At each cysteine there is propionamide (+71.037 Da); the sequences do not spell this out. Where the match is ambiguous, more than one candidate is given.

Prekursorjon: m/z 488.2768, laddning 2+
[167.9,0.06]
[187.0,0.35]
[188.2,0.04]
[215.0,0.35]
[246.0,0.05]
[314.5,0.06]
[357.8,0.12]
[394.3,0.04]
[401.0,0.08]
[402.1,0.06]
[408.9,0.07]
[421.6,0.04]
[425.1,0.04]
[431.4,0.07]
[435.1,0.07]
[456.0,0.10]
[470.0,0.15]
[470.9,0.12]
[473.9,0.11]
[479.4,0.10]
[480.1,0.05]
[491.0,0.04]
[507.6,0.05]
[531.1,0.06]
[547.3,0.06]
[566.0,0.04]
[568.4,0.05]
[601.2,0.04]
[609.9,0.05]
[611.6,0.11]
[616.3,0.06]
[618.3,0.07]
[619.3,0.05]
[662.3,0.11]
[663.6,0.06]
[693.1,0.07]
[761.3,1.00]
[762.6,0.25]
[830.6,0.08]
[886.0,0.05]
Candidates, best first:
* TIVDPFVGK | 0.85
* something unlisted | 0.15
Modifications: none | Calculated monoisotopic mass: 974.5437 Da | Source protein: Elongation factor G (fusA, A0A4P9CBN8) | Protein's organism: Eubacterium maltosivorans | Order not fixed by the main ion series: T1-I2, P5-K9
Peak annotations:
y7	761.3
a2	187.0
b2	215.0
y6	662.3
precursor-H2O++	479.4
y5	547.3

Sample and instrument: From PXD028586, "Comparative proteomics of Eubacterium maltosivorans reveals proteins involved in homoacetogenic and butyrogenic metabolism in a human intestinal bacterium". Species: Eubacterium maltosivorans. Eubacterium maltosivorans, a human intestinal acetogen, was grown on lactate plus acetate, on H2/CO2, or on glucose to find proteins involved in lactate use and in the Wood-Ljungdahl pathway. Cell proteomes from each growth condition (three biological replicates each) were compared. Sample conditions: material: cells; time: late exponential phase. The protease here was trypsin. Acquisition: CID on LTQ Orbitrap. Low-resolution MS/MS; allow 0.5 m/z on fragment masses.